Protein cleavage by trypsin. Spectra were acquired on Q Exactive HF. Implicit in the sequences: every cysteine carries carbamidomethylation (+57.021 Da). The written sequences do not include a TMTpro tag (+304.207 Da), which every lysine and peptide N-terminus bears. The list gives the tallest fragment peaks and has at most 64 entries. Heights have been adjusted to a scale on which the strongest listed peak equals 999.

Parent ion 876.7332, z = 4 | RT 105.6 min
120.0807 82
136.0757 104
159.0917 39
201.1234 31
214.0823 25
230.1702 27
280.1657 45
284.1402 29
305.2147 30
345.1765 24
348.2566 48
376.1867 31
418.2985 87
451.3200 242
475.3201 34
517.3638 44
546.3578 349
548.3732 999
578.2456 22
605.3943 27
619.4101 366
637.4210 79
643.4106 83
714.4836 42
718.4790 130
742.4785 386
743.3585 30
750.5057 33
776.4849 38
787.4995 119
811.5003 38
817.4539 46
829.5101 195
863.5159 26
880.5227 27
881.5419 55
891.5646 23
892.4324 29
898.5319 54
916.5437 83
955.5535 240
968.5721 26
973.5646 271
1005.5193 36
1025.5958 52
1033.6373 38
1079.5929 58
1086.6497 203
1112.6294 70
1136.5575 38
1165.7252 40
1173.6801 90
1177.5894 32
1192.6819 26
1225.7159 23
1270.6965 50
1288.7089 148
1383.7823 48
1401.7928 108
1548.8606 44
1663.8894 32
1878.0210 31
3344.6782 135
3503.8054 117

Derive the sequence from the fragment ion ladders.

The precursor is at m/z 876.7332, its charge is 4+, and its neutral mass is 3502.904 Da.

In the y series, reading runs from the C-terminus and begins at water plus a proton (19.018):
y1 451.3200: +432.3022 = K(+304.21)
y2 548.3732: +97.0532 = P
y3 619.4101: +71.0369 = A
y4 718.4790: +99.0689 = V
y5 881.5419: +163.0629 = Y
y6 968.5721: +87.0302 = S
y7 1025.5958: +57.0237 = G
y8 1112.6294: +87.0336 = S
y9 1225.7159: +113.0865 = L/I
y11 1383.7823: +158.0664 = a mass that would fit A + S, or G + T
The gap from the last y ion to the whole peptide (MH+) is 2120.13, which corresponds to a gap, left open

Start at 1.007 (a proton) and follow the b series from the N-terminus:
b1 418.2985: +417.2912 = L/I with the terminal +304.21
b2 475.3201: +57.0216 = G
b3 546.3578: +71.0377 = A
b4 643.4106: +97.0528 = P
b5 742.4785: +99.0679 = V
b6 829.5101: +87.0316 = S
b7 916.5437: +87.0336 = S
b8 973.5646: +57.0209 = G
b9 1086.6497: +113.0851 = L/I
b10 1173.6801: +87.0304 = S
b11 1288.7089: +115.0288 = D
b12 1401.7928: +113.0839 = L/I
b13 1548.8606: +147.0678 = F
b14 1663.8894: +115.0288 = D
b16 1878.0210: +214.1316 = a mass that would fit L/I + T

Joining the ladders at b 1878.0210 and y 1383.7823: 243.11 = a mass that would fit G + W, or R + S

Together the steps give LGAPVSSGLSDLFD<gap 214.1316><gap 243.11><gap 158.0664>LSGSYVAPK, with each open stretch written as its mass. Read L as L or I.

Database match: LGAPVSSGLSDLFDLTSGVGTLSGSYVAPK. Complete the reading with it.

214.1316: LT, 214.132 by calculation
243.11: SGV, 243.122 by calculation
158.0664: GT, 158.069 by calculation
Whole peptide: calculated 3502.906 Da, measured 3502.904.

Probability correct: 99%
What each peak is:
mz,ion
120.0807,immonium F
136.0757,immonium Y
201.1234,int(LS)
305.2147,cleaved tag
345.1765,int(SSGL)
376.1867,int(DLF)
418.2985,b(1)
451.3200,y(1)
475.3201,b(2)
546.3578,b(3)
548.3732,y(2)
619.4101,y(3)
643.4106,b(4)
714.4836,a(5)
718.4790,y(4)
742.4785,b(5)
811.5003,b(6)-18
829.5101,b(6)
881.5419,y(5)
898.5319,b(7)-18
916.5437,b(7)
955.5535,b(8)-18
968.5721,y(6)
973.5646,b(8)
1025.5958,y(7)
1086.6497,b(9)
1112.6294,y(8)
1173.6801,b(10)
1225.7159,y(9)
1270.6965,b(11)-18
1288.7089,b(11)
1383.7823,y(11)
1401.7928,b(12)
1548.8606,b(13)
1663.8894,b(14)
1878.0210,b(16)